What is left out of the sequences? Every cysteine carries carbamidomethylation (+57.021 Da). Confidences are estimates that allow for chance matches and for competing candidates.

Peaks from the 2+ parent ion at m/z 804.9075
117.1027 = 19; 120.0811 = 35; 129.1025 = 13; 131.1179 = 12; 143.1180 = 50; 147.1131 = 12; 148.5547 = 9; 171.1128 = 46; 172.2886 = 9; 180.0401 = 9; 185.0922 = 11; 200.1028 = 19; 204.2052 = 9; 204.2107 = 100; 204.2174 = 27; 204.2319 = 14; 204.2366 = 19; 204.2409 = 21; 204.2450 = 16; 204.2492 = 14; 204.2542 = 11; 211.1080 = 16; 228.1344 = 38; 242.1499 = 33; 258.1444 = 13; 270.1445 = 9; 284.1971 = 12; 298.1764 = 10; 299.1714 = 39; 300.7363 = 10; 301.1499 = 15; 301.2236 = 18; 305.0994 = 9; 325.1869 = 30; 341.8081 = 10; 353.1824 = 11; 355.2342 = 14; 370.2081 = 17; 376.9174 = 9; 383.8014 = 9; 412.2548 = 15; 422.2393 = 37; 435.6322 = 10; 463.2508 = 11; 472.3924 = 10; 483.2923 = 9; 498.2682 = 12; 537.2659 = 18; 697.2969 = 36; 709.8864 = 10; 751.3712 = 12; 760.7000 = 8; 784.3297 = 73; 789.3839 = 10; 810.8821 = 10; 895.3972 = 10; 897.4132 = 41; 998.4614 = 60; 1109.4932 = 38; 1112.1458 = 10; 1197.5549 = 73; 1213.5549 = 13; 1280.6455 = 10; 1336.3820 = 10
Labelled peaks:
y1	147.1131
y3	422.2393
y4	537.2659
y5	697.2969
y6	784.3297
y7	897.4132
y8	998.4614
y10	1197.5549
b2	171.1128
b3	284.1971
b4	412.2548
b5	483.2923
y1-H2O	129.1025
y2-NH3	258.1444
y9-NH3	1109.4932
a2	143.1180
QA internal	200.1028
IQ internal	242.1499
GIQ internal	299.1714
AQT internal	301.1499
GIQA internal	370.2081
F immonium	120.0811
Best match: LGIQAQTLSCDFQK - firm
Theoretical neutral mass: 1607.7977 Da | Precursor mass error: +1.7 ppm | Share of listed intensity explained: 53% | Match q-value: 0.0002 | Measured neutral mass: 1607.800 Da | Order not fixed by the main ion series: L1-G2, F12-Q13

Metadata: Peptides were generated by digestion with trypsin. The instrument in this experiment was Q Exactive.